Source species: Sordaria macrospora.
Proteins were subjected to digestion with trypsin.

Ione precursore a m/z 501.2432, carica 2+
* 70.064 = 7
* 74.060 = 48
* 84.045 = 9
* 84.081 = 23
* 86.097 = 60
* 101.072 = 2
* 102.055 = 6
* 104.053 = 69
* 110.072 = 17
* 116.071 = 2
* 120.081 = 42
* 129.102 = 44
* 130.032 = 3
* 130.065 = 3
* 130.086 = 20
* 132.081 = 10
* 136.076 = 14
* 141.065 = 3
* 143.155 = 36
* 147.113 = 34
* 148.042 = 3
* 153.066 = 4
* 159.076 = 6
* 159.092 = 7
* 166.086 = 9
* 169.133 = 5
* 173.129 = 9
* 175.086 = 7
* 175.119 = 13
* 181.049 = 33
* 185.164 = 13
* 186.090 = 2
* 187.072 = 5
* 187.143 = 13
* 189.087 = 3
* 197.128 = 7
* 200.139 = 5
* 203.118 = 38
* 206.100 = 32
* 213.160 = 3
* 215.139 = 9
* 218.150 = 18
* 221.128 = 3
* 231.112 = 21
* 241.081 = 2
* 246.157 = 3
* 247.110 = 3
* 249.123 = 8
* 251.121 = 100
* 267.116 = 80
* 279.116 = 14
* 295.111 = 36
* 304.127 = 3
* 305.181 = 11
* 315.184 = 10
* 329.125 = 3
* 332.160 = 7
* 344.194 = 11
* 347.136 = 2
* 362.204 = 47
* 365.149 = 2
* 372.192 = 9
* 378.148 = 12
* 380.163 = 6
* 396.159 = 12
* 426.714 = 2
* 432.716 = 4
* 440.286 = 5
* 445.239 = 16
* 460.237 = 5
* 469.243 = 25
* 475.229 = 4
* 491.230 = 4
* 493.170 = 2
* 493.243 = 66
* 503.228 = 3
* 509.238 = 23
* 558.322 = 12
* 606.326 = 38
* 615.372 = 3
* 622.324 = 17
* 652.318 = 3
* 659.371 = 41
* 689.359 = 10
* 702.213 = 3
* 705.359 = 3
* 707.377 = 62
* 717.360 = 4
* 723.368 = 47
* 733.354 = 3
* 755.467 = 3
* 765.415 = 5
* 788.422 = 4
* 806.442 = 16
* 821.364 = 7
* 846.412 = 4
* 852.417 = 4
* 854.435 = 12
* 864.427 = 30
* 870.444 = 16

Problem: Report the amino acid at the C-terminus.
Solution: Lysine [K].

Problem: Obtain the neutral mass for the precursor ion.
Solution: 1000.472 Da, i.e. (m/z − 1.00728) × 2.

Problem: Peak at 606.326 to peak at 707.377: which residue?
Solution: gap=101.051; residue=threonine (T); residue mass=101.048

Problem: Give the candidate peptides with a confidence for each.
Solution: {"M(ox)FTIMGSAK": 0.98}

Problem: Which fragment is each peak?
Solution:
a2+ 267.116
imm(M) 104.053
y5+ 493.243
y7+ 707.377
imm(L/I) 86.097
imm(T) 74.060
y4+ 362.204
y1-H2O+ 129.102
imm(F) 120.081
y6+ 606.326
b2+ 295.111
y1+ 147.113
p-CH4SO++ 469.243
b4+ 509.238
imm(K-NH3) 84.081
b2-CH4SO+ 231.112
y1-NH3+ 130.086
y2+ 218.150
int TI-CO 187.143
b3-H2O+ 378.148
b3+ 396.159
y8+ 854.435
y3+ 305.181
y4-H2O+ 344.194
y7-H2O+ 689.359
int TI 215.139
int FT 249.123
b3-CH4SO+ 332.160
int TI-H2O 197.128
int SA 159.076
y2-H2O+ 200.139
y5-H2O+ 475.229
b4-H2O+ 491.230
int FT-CO 221.128
int SA-H2O 141.065
int MGSA 347.136

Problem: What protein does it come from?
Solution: K Homology domain-containing protein (SMACR_00067, A0A8S8ZHL5), residues 335 to 343.

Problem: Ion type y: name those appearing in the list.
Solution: y1, y2, y3, y4, y5, y6, y7 and y8.

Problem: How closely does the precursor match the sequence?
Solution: From the calculated m/z, 501.2434, an error of -0.3 ppm follows.

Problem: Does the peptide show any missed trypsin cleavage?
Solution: No.